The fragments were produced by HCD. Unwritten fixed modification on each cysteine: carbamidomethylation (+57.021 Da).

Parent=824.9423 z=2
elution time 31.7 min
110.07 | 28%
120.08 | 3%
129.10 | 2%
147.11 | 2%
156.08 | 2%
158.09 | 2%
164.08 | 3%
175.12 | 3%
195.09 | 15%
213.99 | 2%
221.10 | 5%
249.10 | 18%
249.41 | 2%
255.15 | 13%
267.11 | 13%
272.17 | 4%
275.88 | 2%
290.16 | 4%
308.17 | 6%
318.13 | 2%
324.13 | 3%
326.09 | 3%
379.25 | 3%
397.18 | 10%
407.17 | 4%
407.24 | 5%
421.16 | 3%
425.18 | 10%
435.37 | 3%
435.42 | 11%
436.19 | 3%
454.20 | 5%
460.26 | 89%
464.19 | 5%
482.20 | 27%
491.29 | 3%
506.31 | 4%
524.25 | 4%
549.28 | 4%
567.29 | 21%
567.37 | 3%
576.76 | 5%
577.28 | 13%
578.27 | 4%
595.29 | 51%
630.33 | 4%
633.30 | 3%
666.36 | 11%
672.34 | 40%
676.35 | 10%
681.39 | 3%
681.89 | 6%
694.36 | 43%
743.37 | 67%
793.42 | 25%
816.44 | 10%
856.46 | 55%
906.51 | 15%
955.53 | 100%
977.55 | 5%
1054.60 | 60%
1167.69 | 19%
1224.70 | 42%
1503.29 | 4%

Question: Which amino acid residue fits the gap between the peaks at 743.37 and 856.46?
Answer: Delta = 113.09; match: leucine or isoleucine (L/I) (residue mass 113.08).

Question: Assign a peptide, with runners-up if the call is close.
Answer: {"ASEHGLVVIAPDTSPR": 0.99}

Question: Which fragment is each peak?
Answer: y1 +R (175.12), y2 +P (272.17), y4 +TS (460.26), y6 +PD (672.34), y7 +A (743.37), y8 +I (856.46), y9 +V (955.53), y10 +V (1054.60), y11 +L (1167.69), y12 +G (1224.70), y13^2 +H (681.39), b4 (425.18), b5 +G (482.20), b6 +L (595.29), b7 +V (694.36), b8 +V (793.42), b9 +I (906.51), b10 +A (977.55), y1-NH3 (158.09), y2-NH3 (255.15), b4-H2O (407.17), b5-H2O (464.19), b6-H2O (577.28), b7-H2O (676.35), a4 (397.18), a6 (567.29), a7 (666.36), precursor-NH3^2 (816.44), internal HG (195.09), internal EH-H2O (249.10), internal EH (267.11), internal HGL (308.17), internal EHG (324.13), internal HGLV (407.24), Imm-H (110.07), y13^2 isotope (681.89)

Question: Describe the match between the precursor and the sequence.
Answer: By calculation the m/z is 824.9363, which means an error of +7.3 ppm.

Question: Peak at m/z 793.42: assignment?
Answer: Assignment for m/z 793.42: b8, i.e. the first 8 residues (ASEHGLVV), charge 1+.